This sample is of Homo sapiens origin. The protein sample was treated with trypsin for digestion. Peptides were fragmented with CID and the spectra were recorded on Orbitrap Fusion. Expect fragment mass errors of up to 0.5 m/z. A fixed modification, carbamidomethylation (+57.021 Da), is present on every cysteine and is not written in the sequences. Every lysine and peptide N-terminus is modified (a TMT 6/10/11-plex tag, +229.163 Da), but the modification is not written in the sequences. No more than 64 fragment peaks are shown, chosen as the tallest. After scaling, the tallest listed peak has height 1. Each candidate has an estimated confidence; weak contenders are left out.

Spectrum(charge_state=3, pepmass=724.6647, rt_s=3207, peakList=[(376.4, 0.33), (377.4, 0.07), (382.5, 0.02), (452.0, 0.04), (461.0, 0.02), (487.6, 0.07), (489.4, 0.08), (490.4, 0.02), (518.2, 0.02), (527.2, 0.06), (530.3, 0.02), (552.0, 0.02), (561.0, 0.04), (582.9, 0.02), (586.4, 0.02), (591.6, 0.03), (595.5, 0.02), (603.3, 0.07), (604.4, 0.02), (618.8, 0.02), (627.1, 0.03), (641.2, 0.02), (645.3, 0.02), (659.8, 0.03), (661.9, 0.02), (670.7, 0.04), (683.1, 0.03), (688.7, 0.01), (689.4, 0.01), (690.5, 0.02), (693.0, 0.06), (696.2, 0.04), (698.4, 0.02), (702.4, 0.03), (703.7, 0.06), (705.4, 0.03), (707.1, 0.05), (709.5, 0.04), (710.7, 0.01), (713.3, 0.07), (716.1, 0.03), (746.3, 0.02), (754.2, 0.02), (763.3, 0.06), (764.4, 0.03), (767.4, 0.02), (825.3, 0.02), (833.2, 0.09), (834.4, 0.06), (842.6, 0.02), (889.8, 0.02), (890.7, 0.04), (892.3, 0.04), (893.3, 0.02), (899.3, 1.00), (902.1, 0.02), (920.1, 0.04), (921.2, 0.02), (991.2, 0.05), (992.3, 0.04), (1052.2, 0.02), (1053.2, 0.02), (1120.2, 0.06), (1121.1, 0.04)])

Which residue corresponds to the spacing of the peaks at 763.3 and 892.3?
The spacing comes out at 129.0. That corresponds to glutamate (E), residue mass 129.0.

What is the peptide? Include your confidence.
* DGGADGMSAECECNIK (prob. 99%)

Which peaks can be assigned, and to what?
| m/z | ion |
|---|---|
| 899.3 | b15++ |
| 376.4 | y1+ |
| 833.2 | b7+ |
| 603.3 | y3+ |
| 377.4 | y1+ isotope |
| 763.3 | y4+ |
| 834.4 | b7+ isotope |
| 892.3 | y5+ |
| 702.4 | b6+ |
| 645.3 | b5+ |
| 746.3 | y4-NH3+ |
| 604.4 | y3+ isotope |
| 530.3 | b4+ |
| 893.3 | y5+ isotope |

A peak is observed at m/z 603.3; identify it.
Ion: y3+. m/z: 603.3. Corresponds to the last 3 residues (NIK), charge 1+.